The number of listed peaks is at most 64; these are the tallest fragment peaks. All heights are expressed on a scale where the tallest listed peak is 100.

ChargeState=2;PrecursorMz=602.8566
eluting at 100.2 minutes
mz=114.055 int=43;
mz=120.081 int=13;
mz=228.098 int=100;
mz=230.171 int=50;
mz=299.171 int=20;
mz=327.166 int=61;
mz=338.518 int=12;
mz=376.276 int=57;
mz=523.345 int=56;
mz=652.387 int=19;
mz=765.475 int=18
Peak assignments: 376.276 y1 | 523.345 y2 | 652.387 y3 | 765.475 y4 | 114.055 b1 | 228.098 b2 | 327.166 b3 | 299.171 a3 | 120.081 F immonium | 230.171 tag ion
Plausible peptides:
  [Acetyl]-ANVLLEFK[TMT6plex] | very strong, 99%
PTMs: acetylation on the N-terminus and a TMT 6/10/11-plex tag on K8 | Formula: C54[13C]4H94N11[15N]O15 | Precursor mass error: -6.6 ppm | Explained intensity: 97% | Bond coverage: 7 of 7 | Residues the ladder does not order: none

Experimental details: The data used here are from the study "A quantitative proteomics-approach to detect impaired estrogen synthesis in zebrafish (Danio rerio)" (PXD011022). The sample was sourced from Danio rerio. Sample details: material: liver; time: 21 days exposure. The protease used was trypsin. Spectra were acquired on Q Exactive.